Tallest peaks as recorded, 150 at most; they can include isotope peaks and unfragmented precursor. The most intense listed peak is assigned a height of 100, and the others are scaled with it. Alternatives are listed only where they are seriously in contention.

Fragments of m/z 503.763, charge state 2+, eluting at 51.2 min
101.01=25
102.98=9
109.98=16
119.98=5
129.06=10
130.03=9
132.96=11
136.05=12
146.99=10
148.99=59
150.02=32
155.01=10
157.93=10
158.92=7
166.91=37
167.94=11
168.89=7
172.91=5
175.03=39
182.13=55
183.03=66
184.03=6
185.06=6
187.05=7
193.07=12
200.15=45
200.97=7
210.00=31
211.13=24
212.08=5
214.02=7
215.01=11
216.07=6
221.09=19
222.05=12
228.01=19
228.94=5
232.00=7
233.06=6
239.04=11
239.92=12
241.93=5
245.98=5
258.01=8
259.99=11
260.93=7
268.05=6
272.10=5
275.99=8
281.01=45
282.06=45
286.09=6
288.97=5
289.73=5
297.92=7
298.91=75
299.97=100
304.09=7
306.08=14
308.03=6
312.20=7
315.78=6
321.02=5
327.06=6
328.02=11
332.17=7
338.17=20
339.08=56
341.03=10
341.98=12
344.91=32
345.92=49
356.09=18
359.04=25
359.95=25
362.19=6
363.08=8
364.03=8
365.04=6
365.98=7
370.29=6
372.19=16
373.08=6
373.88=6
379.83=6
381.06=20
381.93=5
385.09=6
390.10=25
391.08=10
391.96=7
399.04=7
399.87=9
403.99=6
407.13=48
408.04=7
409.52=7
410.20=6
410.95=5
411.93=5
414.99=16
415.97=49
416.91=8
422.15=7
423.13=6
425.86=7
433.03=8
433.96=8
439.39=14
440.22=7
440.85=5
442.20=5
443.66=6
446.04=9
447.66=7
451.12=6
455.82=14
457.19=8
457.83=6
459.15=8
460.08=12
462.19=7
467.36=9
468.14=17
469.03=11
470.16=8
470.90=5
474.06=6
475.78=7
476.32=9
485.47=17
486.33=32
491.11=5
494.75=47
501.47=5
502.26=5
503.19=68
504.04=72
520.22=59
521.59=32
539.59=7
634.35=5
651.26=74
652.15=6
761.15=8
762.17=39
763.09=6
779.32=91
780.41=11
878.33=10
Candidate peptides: {"QVQMLTMR": 0.99}
Chemical formula: C41H75N13O12S2
Calculated mass: 1005.5100 Da
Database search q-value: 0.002
Observed mass: 1005.511 Da
Peptide ends: one end was not made by the enzyme
Order taken from the database: none
Marked peaks: y1 = 175.03 | y2 = 306.08 | y3 = 407.13 | y4 = 520.22 | y5 = 651.26 | y6 = 779.32 | y7 = 878.33 | b2 = 228.01 | b3 = 356.09 | b2-H2O = 210.00 | b3-H2O = 338.17 | b3-NH3 = 339.08 | a1 = 101.01 | a2 = 200.15 | y3-NH3 or y6^2 = 390.10 | precursor-H2O^2 = 494.75 | y3 M+1 = 408.04 | y5 M+1 = 652.15 | y6 M+1 = 780.41

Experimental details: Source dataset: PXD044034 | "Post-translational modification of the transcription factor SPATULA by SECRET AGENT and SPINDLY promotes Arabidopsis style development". Sample organism: Arabidopsis thaliana. GFP-Trap immunoprecipitation of SPT–sYFP from inflorescence buds, SDS-PAGE, in-gel trypsin digestion; nanoLC-MS/MS on C18 (HSS T3) with Orbitrap Eclipse/Fusion, positive mode, DDA with HCD MS2 in ion trap. Conditions of this sample: material: inflorescence. The proteins were cleaved with trypsin. Acquired with HCD fragmentation. MS2 resolution: low (0.5 m/z tolerance).